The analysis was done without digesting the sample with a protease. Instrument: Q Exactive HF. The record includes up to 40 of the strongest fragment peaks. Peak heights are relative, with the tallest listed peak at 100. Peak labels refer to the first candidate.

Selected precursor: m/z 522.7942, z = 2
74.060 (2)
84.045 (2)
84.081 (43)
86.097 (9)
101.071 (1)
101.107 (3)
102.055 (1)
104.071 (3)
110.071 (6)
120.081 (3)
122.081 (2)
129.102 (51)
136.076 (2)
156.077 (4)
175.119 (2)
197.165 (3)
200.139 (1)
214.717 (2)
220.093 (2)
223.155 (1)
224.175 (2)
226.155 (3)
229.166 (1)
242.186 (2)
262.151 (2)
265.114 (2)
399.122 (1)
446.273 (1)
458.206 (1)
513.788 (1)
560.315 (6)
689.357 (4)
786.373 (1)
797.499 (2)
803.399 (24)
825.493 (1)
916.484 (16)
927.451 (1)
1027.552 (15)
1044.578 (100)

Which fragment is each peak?
175.119 y1 +R, 262.151 y2 +S, 446.273 y4 +AI, 560.315 y5 +N, 689.357 y6 +E, 803.399 y7 +N, 916.484 y8 +L, 242.186 b2 +KL, 786.373 y7-NH3, 224.175 b2-H2O, 101.107 a1, 513.788 prec-H2O^2, 1044.578 prec, 84.045 imm(E-H2O), 84.081 imm(K-NH3), 86.097 imm(L/I), 102.055 imm(E)

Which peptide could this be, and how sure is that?
KLNENAISR
Est. probability: 99%
Next best: none close